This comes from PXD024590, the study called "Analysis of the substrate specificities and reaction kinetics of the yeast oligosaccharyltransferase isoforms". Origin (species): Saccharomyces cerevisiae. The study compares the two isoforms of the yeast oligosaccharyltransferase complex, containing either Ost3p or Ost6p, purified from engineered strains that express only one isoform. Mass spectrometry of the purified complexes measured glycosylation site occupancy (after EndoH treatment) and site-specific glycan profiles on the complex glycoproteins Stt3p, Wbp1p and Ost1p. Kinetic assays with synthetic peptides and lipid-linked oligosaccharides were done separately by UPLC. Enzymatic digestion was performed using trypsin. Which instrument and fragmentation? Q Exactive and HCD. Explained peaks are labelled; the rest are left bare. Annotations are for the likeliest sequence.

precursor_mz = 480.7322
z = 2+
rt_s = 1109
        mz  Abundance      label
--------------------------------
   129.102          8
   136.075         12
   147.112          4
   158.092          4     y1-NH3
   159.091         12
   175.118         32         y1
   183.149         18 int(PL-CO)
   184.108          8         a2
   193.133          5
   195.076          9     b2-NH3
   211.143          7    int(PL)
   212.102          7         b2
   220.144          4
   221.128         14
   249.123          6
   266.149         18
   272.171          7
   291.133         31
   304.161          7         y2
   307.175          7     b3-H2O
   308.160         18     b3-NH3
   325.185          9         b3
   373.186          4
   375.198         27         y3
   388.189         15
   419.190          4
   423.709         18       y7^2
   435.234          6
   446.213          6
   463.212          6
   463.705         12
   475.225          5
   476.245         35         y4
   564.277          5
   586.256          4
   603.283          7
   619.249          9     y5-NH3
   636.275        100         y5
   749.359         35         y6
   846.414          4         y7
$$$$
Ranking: {"NPLC(+57.02)TAER": "99%"}
Error: +0.4 ppm; Explained intensity: 64%; Bond coverage: 7 of 7; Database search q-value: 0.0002; Source protein: Calnexin homolog (CNE1, P27825); Taxon: Saccharomyces cerevisiae; Neutral mass: 959.450 Da